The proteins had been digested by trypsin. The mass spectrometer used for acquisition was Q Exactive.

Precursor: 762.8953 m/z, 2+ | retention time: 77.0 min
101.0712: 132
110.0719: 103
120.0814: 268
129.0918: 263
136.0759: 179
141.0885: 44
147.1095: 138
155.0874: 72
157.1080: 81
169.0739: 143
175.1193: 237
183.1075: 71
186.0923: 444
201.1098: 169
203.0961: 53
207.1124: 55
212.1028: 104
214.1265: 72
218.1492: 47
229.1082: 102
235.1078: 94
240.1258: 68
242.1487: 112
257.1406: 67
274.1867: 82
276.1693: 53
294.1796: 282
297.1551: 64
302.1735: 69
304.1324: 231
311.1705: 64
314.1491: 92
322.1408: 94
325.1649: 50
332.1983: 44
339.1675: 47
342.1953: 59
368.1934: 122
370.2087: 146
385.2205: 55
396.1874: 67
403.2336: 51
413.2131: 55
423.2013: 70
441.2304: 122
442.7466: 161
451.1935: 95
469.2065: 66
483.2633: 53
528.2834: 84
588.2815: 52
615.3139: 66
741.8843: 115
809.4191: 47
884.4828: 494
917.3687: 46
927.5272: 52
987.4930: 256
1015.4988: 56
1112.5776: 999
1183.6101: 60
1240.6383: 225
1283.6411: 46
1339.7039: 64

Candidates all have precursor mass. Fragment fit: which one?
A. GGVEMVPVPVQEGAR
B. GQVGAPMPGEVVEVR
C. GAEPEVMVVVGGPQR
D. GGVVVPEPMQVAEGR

Which one? B, GQVGAPMPGEVVEVR. Ion types: b and y; matched: 1 for A, 10 for B, 1 for C and 1 for D.

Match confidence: high, 99%
Fragment ions:
175.1193 → y1
274.1867 → y2
403.2336 → y3
884.4828 → y8
442.7466 → y8(2+)
1112.5776 → y10
1183.6101 → y11
1240.6383 → y12
1339.7039 → y13
413.2131 → b5
157.1080 → y1-18
385.2205 → y3-18
396.1874 → b5-17
101.0712 → imm(Q)